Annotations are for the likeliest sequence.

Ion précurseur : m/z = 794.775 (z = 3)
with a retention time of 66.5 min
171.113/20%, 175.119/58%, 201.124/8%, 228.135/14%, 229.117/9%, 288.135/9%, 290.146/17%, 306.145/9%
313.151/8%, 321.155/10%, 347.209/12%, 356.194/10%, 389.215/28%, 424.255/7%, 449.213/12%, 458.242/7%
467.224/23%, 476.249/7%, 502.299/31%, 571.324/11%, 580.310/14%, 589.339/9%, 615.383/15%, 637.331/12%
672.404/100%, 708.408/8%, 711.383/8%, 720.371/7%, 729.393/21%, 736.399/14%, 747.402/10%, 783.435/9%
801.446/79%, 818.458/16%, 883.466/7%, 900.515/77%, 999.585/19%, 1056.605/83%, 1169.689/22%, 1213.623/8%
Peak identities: 175.119: y1, 290.146: y2, 389.215: y3, 502.299: y4, 615.383: y5, 672.404: y6, 801.446: y7, 900.515: y8, 999.585: y9, 1056.605: y10, 1169.689: y11, 818.458: y16(2+), 171.113: b2, 228.135: b3, 476.249: b5, 589.339: b6, 747.402: b8, 1213.623: b13, 783.435: y7-H2O, 458.242: b5-H2O, 571.324: b6-H2O, 729.393: b8-H2O, 883.466: b10-H2O, 201.124: internal VE-CO, 229.117: internal VE, 288.135: internal GFT-H2O, 306.145: internal GFT, 313.151: internal PSQ, 467.224: internal PGPSQ, 580.310: internal PGPSQL
Possible peptides:
  AVGFTLGTPGPSQLGVVEGLLVDR: good
  AVGFTLGTPGPSQLGVVEGILVDR: speculative
Leucine and isoleucine cannot be told apart here.
Mods: none
Formula: C107H176N28O33
Explained intensity: 88%
Precursor neutral mass: 2381.303 Da

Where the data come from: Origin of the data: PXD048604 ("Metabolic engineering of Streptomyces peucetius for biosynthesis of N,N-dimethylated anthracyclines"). organism=Streptomyces peucetius subsp. caesius. Protease: trypsin. Measured on Q Exactive HF (HCD).